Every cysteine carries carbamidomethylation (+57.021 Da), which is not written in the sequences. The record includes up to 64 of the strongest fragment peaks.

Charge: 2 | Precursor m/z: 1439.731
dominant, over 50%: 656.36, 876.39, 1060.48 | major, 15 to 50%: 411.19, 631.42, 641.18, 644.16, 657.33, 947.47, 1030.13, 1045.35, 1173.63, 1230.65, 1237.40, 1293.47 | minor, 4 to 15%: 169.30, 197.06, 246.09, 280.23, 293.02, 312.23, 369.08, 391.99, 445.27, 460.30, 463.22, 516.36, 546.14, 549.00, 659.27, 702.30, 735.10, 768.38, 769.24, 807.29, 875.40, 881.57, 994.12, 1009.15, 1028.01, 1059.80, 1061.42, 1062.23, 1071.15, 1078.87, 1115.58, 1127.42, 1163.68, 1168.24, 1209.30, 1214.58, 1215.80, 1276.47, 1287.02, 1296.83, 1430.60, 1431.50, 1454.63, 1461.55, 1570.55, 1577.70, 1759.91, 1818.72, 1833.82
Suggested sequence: EYIGPVDTGIQGAM(+15.99)EAGILAGYPVVDVK (very strong)
Matched intensity: 52%; Cleavages seen: 14 of 27; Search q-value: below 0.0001; Protein: Elongation factor G (fusA, D6GR12); Taxon: Filifactor alocis; Neutral mass: 2877.447 Da
Fragment ions: y2+ at 246.09, b2+ at 293.02, b4-H2O+ at 445.27, y4+ at 460.30, b4+ at 463.22, b6-H2O+ at 641.18, y6+ at 656.36, y6+ M+1 at 657.33, b6+ at 659.27, b8+ at 875.40, y8+ at 876.39, y9+ at 947.47, b10+ at 1045.35, y10+ at 1060.48, y10+ M+1 at 1061.42, y11+ at 1173.63, y12+ at 1230.65, y25++ at 1237.40, y26++ at 1293.47, y15+ or b15+ at 1577.70, b18+ at 1818.72, y18+ at 1833.82

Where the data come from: Sample source (organism): Filifactor alocis. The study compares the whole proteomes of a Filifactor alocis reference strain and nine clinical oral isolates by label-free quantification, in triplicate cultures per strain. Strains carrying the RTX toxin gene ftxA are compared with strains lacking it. Protease: trypsin. Instrument and fragmentation method: Orbitrap Fusion, HCD. MS2 resolution: low (0.5 m/z tolerance).